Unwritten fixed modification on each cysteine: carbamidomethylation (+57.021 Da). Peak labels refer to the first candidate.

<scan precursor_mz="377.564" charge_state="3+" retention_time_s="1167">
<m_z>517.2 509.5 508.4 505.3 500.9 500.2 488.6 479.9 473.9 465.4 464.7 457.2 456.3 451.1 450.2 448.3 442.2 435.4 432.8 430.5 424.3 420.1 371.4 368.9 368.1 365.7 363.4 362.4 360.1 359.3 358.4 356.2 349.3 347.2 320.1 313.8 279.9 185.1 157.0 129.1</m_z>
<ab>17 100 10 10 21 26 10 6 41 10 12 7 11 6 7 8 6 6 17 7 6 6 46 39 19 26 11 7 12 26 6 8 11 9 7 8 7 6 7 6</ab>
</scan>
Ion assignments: y3 at 347.2; y4 at 448.3; y5 at 505.3; y9++ at 473.9; y10++ at 509.5; b2 at 185.1; b6++ at 313.8; b9++ at 442.2; y1-H2O at 129.1; parent-H2O+++ at 371.4
Sequences that fit:
1. LAKLEAGTVTK (0.90)
2. LAKELAKTEK (0.10)
Modified residues: none
Formula: C50H91N13O16
Intensity explained: 39%
Order not shown by the fragments: K3-A6, T10-K11

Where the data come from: Acquired on Orbitrap Fusion ETD with CID. Fragment masses are of low resolution, good to about 0.5 m/z. The sample consists of synthetic peptides.